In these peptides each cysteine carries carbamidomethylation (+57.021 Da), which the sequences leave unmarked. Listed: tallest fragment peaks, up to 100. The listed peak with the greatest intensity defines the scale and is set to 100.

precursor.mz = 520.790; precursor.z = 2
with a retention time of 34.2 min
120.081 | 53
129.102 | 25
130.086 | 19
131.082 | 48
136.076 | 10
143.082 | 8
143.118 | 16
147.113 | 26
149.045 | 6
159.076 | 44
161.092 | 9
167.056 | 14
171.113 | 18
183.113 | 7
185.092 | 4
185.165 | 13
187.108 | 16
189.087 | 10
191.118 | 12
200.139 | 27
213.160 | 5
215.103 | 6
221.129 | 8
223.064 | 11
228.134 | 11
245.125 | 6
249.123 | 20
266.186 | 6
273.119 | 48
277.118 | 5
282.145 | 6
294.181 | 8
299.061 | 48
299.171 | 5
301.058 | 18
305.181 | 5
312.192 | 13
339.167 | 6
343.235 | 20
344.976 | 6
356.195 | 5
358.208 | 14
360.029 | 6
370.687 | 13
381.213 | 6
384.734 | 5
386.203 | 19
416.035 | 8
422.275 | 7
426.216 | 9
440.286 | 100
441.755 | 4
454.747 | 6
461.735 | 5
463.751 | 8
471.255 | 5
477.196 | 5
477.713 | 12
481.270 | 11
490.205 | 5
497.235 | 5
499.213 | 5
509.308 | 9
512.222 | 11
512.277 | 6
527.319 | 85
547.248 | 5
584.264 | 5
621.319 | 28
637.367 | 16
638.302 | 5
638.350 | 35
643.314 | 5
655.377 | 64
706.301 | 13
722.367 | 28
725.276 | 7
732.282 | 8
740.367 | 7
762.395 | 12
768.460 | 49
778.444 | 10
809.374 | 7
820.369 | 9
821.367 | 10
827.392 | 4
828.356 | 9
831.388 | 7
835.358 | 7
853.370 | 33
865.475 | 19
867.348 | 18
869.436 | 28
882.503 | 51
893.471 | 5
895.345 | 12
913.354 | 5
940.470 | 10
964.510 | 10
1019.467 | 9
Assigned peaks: 147.113 -> y1+, 343.235 -> y3+, 440.286 -> y4+, 527.319 -> y5+, 655.377 -> y6+, 768.460 -> y7+, 384.734 -> y7++, 882.503 -> y8+, 441.755 -> y8++, 159.076 -> b2+, 273.119 -> b3+, 386.203 -> b4+, 129.102 -> y1-H2O+, 130.086 -> y1-NH3+, 422.275 -> y4-H2O+, 509.308 -> y5-H2O+, 637.367 -> y6-H2O+, 638.350 -> y6-NH3+, 865.475 -> y8-NH3+, 497.235 -> b5-NH3+, 584.264 -> b6-NH3+, 131.082 -> a2+, 245.125 -> a3+, 358.208 -> a4+, 512.277 -> parent-NH3++, 185.092 -> int. SP, 200.139 -> int. NL-CO, 228.134 -> int. NL, 282.145 -> int. SPP, 294.181 -> int. PPV, 299.171 -> int. ANL, 356.195 -> int. NLQ, 381.213 -> int. SPPV
Top candidate: SANLQSPPVK (prob. 99%)
Intensity explained: 51% | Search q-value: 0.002 | Source protein: Copper transport protein CTR1 (CTR1, Q59NP1) | Protein positions: 135-144 | Neutral mass: 1039.565 Da | Termini: one end was not made by the enzyme | Residues whose order the peaks leave open: S1-A2, P8-V9

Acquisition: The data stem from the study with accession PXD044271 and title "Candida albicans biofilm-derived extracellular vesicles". The sample was obtained from Candida albicans. Sample conditions: strain: SC5314; material: biofilm-derived extracellular vesicles; medium: RPMI 1640 with HEPES; time: 48 h biofilm growth. Cleaved with trypsin. These spectra were measured on Q Exactive HF.